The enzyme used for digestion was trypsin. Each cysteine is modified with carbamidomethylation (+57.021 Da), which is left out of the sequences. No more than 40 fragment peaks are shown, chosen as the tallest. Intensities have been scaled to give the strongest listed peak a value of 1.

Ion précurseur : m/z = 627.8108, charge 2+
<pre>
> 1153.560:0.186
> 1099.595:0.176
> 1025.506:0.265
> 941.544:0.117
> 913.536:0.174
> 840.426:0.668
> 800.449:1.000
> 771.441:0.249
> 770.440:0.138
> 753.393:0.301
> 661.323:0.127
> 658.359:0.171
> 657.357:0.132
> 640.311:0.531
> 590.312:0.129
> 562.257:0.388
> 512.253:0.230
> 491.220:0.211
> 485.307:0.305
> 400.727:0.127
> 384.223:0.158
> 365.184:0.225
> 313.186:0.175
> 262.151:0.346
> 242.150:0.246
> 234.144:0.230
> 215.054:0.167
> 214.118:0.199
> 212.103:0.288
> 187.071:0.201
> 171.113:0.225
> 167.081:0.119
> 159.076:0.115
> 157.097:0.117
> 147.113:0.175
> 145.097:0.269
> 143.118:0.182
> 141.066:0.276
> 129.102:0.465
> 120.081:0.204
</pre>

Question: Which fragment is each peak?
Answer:
- 120.081: imm. F
- 129.102: y(1)-18
- 141.066: b(2)-18
- 147.113: y(1)
- 159.076: b(2)
- 212.103: b(3)-18
- 234.144: y(2)
- 242.150: internal LGA
- 365.184: y(3)
- 512.253: y(4)
- 640.311: y(6)
- 753.393: y(7)
- 840.426: y(8)
- 1025.506: y(10)

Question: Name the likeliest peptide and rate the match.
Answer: GTAGQSLGAFMSK (confidence 99%)